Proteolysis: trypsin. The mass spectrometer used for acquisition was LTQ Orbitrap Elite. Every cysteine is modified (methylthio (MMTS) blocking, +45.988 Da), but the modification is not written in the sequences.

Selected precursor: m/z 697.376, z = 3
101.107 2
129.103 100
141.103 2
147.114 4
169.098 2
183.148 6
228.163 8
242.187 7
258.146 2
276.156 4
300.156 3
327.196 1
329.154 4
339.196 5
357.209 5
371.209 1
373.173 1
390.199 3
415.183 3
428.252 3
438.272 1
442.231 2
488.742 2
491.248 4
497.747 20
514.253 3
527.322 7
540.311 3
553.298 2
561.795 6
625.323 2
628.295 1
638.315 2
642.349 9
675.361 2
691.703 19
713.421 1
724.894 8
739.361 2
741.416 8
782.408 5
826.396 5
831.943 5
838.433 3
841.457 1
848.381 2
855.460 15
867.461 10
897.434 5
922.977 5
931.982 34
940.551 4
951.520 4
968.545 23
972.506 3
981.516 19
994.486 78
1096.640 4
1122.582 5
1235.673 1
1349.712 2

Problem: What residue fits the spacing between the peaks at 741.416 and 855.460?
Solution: The step is 114.044; asparagine (N) has residue mass 114.043 and matches it.

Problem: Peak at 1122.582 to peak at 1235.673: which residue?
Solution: The gap comes to 113.091. The residue that fits is leucine or isoleucine (L/I), residue mass 113.084.

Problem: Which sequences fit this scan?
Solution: KVEAVDVNLKPASTFTNEK
Probability: 99%

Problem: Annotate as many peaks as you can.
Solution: 101.107 -> a_1 | 129.103 -> y_1-H2O | 141.103 -> internal PA-CO | 147.114 -> y_1 | 169.098 -> internal PA | 242.187 -> internal LK | 258.146 -> y_2-H2O | 276.156 -> y_2 | 300.156 -> internal VEA | 371.209 -> b_7 2+ | 373.173 -> y_3-NH3 | 390.199 -> y_3 | 415.183 -> internal EAVD | 428.252 -> b_4 | 442.231 -> internal DVNL | 488.742 -> y_9-H2O 2+ | 491.248 -> y_4 | 497.747 -> y_9 2+ | 527.322 -> b_5 | 540.311 -> b_10-NH3 2+ | 561.795 -> y_10 2+ | 625.323 -> b_6-NH3 | 638.315 -> y_5 | 642.349 -> b_6 | 675.361 -> y_12 2+ | 691.703 -> p-NH3 3+ | 713.421 -> a_7 | 724.894 -> y_13 2+ | 739.361 -> y_6 | 741.416 -> b_7 | 782.408 -> y_14 2+ | 826.396 -> y_7 | 831.943 -> y_15 2+ | 838.433 -> b_8-NH3 | 855.460 -> b_8 | 867.461 -> y_16 2+ | 897.434 -> y_8 | 922.977 -> y_17-H2O 2+ | 931.982 -> y_17 2+ | 940.551 -> a_9 | 951.520 -> b_9-NH3 | 968.545 -> b_9 | 972.506 -> b_18 2+ | 981.516 -> y_18 2+ | 994.486 -> y_9 | 1096.640 -> b_10 | 1122.582 -> y_10 | 1235.673 -> y_11 | 1349.712 -> y_12

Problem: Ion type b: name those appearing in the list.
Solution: b4, b5, b6, b7, b8, b9, b10 and b18.